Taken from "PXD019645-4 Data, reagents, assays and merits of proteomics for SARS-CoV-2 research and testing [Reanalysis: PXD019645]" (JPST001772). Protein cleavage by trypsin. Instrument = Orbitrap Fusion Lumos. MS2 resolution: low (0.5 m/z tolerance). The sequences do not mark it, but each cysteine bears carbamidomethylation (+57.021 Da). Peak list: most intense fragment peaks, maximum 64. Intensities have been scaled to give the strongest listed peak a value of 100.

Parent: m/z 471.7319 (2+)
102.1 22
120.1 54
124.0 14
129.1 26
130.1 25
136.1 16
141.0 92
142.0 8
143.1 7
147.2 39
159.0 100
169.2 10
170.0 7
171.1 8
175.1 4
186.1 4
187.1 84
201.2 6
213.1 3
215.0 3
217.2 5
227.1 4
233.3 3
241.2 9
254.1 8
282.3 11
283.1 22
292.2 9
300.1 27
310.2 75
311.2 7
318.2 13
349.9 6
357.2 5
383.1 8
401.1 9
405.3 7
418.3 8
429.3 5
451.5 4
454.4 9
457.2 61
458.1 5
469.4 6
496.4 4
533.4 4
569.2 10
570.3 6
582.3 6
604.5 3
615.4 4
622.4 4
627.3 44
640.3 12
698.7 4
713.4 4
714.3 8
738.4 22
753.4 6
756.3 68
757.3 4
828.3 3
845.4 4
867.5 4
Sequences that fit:
#1 GEEGIFYK, probability 99%
Modified residues: none; Elemental formula: C44H63N9O14; Neutral mass: 941.449 Da; Stretches of unproven order: G1-E2, G4-I5
Identified fragments: 159.0 a(2); 187.1 b(2); 310.2 y(2); 756.3 y(6); 457.2 y(3); 120.1 immonium F; 627.3 y(5); 147.2 y(1); 129.1 y(1)-H2O; 738.4 y(6)-H2O; 136.1 immonium Y; 169.2 b(2)-H2O; 292.2 y(2)-H2O; 458.1 y(3) 13C; 757.3 y(6) 13C; 867.5 y(7)-H2O